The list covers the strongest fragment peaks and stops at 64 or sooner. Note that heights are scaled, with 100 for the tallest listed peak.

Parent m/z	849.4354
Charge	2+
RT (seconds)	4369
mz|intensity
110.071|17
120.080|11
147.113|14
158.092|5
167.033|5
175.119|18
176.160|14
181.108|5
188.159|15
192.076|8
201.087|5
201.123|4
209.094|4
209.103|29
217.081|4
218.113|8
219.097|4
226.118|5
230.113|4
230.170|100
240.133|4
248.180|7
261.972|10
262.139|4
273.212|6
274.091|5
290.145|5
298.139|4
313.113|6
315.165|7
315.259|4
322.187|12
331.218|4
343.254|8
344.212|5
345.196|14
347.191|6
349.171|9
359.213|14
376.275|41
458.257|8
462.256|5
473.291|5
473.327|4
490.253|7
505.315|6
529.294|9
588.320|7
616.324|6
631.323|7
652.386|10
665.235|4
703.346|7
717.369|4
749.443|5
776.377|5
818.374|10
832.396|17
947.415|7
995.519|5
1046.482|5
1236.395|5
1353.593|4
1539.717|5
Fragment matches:
376.275  y1 +K(tmt)
505.315  y2 +E
652.386  y3 +F
995.519  y6 +DEV
473.291  b2 +DK(tmt)
588.320  b3 +D
703.346  b4 +D
818.374  b5 +D
947.415  b6 +E
1046.482  b7 +V
120.080  imm(F)
230.170  tag ion
Assignment: DK(tmt)DDDEVFEK(tmt)
Est. probability: 99%
Competing matches: -
Mods: a TMT 6/10/11-plex tag on K2 and a TMT 6/10/11-plex tag on K10; Molecular formula: C68[13C]8H118N14[15N]2O27; Calculated monoisotopic mass: 1696.8561 Da; Bond coverage: 8 of 9; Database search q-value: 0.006; From protein: Eukaryotic translation initiation factor 4 gamma 1 (EIF4G1, Q04637); Neutral mass: 1696.856 Da

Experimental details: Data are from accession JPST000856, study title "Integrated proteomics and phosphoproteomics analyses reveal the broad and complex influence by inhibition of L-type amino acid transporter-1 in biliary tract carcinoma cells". Sample organism: Homo sapiens. Conditions of this sample: strain: KKU-100; material: biliary tract cancer cells; extract: whole proteome. Proteins were digested with trypsin. Data acquired on Q Exactive.